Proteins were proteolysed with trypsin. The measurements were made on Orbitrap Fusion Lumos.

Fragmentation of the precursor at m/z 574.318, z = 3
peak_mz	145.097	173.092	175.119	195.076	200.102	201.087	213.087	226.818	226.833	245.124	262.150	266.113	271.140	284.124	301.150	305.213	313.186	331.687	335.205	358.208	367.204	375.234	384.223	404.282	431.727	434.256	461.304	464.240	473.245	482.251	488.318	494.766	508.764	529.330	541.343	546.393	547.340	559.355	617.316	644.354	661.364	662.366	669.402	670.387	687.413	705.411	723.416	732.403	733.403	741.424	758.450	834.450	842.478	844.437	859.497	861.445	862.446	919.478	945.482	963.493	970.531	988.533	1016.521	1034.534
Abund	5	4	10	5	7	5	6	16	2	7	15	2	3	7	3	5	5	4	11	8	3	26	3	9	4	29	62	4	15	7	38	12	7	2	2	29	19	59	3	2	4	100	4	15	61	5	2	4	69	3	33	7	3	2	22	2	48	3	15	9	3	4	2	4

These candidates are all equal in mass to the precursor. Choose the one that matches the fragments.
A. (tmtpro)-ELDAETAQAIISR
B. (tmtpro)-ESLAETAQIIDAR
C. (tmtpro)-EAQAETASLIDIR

Choose A, (tmtpro)-ELDAETAQAIISR.

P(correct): 99%
Peak identities:
- internal-TA-CO, 145.10
- internal-TA, 173.09
- y1, 175.12
- internal-AQ, 200.10
- internal-AE, 201.09
- y2-NH3, 245.12
- y2, 262.15
- internal-AQA, 271.14
- internal-TAQ, 301.15
- intact tag, 305.21
- internal-QAI, 313.19
- y6-H2O++, 335.21
- y3-NH3, 358.21
- y3, 375.23
- internal-AQAI, 384.22
- b1, 434.26
- y4, 488.32
- b2-H2O, 529.33
- y5-H2O, 541.34
- b2, 547.34
- y5, 559.36
- b3, 662.37
- y6-H2O, 669.40
- y6-NH3, 670.39
- y6, 687.41
- a4, 705.41
- b4, 733.40
- y7-NH3, 741.42
- y7, 758.45
- a5, 834.45
- y8-NH3, 842.48
- b5-H2O, 844.44
- y8, 859.50
- b5, 862.45
- b6-H2O, 945.48
- b6, 963.49
- y9-H2O, 970.53
- y9, 988.53
- b7-H2O, 1016.52
- b7, 1034.53